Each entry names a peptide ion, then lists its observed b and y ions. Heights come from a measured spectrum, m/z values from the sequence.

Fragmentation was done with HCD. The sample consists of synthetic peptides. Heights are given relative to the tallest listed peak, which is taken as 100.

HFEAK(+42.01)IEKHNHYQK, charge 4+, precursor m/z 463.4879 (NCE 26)
147.113 23 y1
275.171 3 y2
285.135 43 b2
288.150 14 y4^2
318.835 4 y7^3
328.164 23 b5^2
345.172 12 y5^2
388.205 4 b9^3
399.544 10 y9^3
413.701 20 y6^2
414.177 21 b3
426.219 3 b10^3
438.235 22 y3
456.246 12 y10^3
471.906 16 b11^3
477.749 31 y7^2
479.925 11 y11^3
485.214 19 b4
522.939 4 y12^3
526.260 25 b12^3
542.270 74 y8^2
568.946 38 b13^3
571.962 33 y13^3
575.294 58 y4
581.804 12 b9^2
598.812 100 y9^2
638.825 14 b10^2
655.320 44 b5
683.865 11 y10^2
689.337 11 y5
707.355 8 b11^2
719.383 25 y11^2
768.404 8 b6
783.905 7 y12^2
788.886 3 b12^2
826.395 13 y6
897.446 4 b7
1025.542 3 b8

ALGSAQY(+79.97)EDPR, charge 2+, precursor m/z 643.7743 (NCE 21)
175.119 2 y1
185.128 8 b2
242.150 3 b3
272.172 100 y2
329.182 5 b4
387.199 3 y3
400.219 4 b5
444.168 2 y6^2
479.687 4 y7^2
516.241 4 y4
523.203 7 y8^2
528.278 4 b6
551.714 41 y9^2
608.256 6 y10^2
759.271 11 y5
771.307 3 b7
887.329 11 y6
900.350 3 b8
958.367 14 y7
1015.377 75 b9
1045.399 4 y8
1102.420 19 y9

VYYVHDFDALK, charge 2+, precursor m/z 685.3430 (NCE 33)
147.113 39 y1
260.197 13 y2
263.139 100 b2
331.234 21 y3
423.211 53 y7^2
426.202 39 b3
446.261 9 y4
472.745 19 y8^2
520.230 2 b8^2
525.271 3 b4
554.277 30 y9^2
593.329 26 y5
635.809 22 y10^2
662.330 8 b5
708.356 40 y6
845.415 86 y7
924.425 3 b7
944.484 38 y8
1039.452 13 b8
1107.547 43 y9
1110.489 16 b9
1223.573 4 b10
1270.610 6 y10

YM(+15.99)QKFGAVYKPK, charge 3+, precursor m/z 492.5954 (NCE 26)
147.113 51 y1
244.166 35 y2
268.166 8 y4^2
311.106 24 b2
317.700 17 y5^2
353.218 11 y6^2
357.668 3 b5^2
372.261 18 y3
381.729 3 y7^2
386.178 4 b6^2
421.697 13 b7^2
439.165 4 b3
455.263 12 y8^2
519.311 14 y9^2
535.324 64 y4
567.260 4 b4
583.340 65 y10^2
634.392 30 y5
656.858 100 y11^2
705.429 11 y6
714.328 6 b5
762.451 20 y7
771.349 3 b6
842.387 25 b7
909.519 13 y8
941.455 7 b8

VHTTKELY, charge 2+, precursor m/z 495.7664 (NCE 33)
182.081 78 y1
237.135 100 b2
295.165 16 y2
338.182 9 b3
405.229 17 b7^2
424.208 6 y3
446.232 56 y7^2
552.303 14 y4
653.350 11 y5
696.367 16 b6
754.398 30 y6
809.452 7 b7

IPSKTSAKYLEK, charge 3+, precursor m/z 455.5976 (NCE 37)
147.113 71 y1
211.144 7 b2
276.155 42 y2
276.655 4 y4^2
340.703 2 y5^2
376.221 3 y6^2
389.239 38 y3
419.737 4 y7^2
470.261 10 y8^2
488.777 7 b9^2
534.308 39 y9^2
545.319 2 b10^2
552.303 75 y4
577.824 49 y10^2
626.351 50 y11^2
680.398 25 y5
685.388 3 b7
751.435 20 y6
838.467 56 y7
939.515 100 y8
976.546 5 b9
1067.609 14 y9
1154.642 23 y10